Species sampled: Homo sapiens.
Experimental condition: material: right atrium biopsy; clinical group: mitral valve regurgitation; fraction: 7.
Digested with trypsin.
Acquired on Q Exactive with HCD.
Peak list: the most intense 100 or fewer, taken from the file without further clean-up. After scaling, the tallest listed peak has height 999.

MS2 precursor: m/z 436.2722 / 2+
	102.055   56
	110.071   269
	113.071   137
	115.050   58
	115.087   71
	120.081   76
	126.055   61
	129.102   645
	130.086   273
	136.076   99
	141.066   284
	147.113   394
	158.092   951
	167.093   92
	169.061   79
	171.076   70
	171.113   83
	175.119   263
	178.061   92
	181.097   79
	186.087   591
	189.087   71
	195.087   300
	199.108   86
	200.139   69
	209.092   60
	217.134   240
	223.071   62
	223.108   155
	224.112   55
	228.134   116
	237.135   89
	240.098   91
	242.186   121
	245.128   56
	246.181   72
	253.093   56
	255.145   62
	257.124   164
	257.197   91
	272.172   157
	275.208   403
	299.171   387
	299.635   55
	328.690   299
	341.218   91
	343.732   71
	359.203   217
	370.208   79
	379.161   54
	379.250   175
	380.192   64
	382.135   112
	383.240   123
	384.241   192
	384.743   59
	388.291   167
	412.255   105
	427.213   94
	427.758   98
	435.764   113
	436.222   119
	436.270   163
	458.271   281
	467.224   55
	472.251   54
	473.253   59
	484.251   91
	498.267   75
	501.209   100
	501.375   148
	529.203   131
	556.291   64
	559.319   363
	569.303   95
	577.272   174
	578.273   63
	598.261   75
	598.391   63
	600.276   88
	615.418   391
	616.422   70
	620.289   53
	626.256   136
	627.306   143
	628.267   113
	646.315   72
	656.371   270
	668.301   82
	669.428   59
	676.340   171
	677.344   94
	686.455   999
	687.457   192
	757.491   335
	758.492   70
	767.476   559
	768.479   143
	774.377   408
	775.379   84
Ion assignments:
129.102,y1-H2O
130.086,y1-NH3
147.113,y1
158.092,a2
169.061,b2-NH3
186.087,b2
240.098,b3-NH3
257.124,b3
257.197,y2-H2O
275.208,y2
299.171,internal ANL
341.218,internal NLI
343.732,y6(2+)
370.208,internal AANL
379.250,y7(2+)
388.291,y3
412.255,internal ANLI
427.758,precursor-NH3(2+)
436.270,precursor(2+)
467.224,b5-NH3
484.251,b5
501.375,y4
598.391,y5-NH3
615.418,y5
616.422,y5 13C
669.428,y6-NH3
686.455,y6
687.457,y6 13C
757.491,y7
758.492,y7 13C
Possible peptides:
1) NAANLIKK, probability 0.99
Mods: none
Chemical formula: C38H70N12O11
Calculated mass: 870.5287 Da
Explained intensity: 45%
Bond coverage: 7 of 7
Protein's organism: Homo sapiens
Precursor neutral mass: 870.530 Da